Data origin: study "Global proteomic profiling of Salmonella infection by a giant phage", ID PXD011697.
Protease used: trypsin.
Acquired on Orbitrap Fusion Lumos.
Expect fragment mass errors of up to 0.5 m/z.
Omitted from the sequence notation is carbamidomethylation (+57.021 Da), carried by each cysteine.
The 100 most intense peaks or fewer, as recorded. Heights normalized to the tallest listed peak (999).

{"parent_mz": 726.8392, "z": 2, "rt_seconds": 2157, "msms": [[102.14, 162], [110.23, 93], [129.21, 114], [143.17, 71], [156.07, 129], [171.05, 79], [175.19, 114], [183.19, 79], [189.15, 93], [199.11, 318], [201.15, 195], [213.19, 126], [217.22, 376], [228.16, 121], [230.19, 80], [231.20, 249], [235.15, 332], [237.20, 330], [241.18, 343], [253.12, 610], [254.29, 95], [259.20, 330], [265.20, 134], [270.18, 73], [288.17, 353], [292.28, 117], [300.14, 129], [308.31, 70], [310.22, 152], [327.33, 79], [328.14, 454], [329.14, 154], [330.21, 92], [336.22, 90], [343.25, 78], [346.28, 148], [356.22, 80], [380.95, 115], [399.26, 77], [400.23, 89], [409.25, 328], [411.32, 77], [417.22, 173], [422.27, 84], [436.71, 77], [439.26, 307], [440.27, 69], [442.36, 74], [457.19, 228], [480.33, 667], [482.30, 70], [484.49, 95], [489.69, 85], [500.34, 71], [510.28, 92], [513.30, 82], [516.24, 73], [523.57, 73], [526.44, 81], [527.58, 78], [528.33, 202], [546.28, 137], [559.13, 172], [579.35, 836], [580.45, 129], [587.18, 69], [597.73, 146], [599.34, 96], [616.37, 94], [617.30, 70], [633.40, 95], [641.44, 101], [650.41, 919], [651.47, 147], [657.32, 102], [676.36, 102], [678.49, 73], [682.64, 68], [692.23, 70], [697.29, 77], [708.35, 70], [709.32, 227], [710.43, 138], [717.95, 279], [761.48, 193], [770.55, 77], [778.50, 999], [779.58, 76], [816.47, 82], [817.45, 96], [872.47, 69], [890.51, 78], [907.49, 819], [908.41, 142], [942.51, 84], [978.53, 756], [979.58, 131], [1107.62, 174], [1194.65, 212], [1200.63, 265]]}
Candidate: EESEAEQAVARPH
ID confidence: confident
Runners-up: none in contention
Elemental formula: C59H93N19O24; Monoisotopic mass: 1451.6641 Da; Intensity explained: 57%; Bonds covered: 11 of 12; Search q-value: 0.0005; Order taken from the database: none
Peaks accounted for:
  778.50 y7
  650.41 y6
  579.35 y5
  907.49 y8
  978.53 y9
  480.33 y4
  253.12 y2
  328.14 b3-H2O
  241.18 b2-H2O
  235.15 y2-H2O
  259.20 b2
  409.25 y3
  717.95 parent-H2O²⁺
  1200.63 b11
  231.20 a2
  457.19 b4-H2O
  1194.65 y11
  761.48 y7-NH3
  1107.62 y10
  102.14 a1
  346.28 b3
  651.47 y6+i
  908.41 y8+i
  546.28 b5
  979.58 y9+i
  156.07 y1
  580.45 y5+i
  657.32 b6-H2O
  633.40 y6-NH3
  110.23 Imm-H
  890.51 y8-NH3
  779.58 y7+i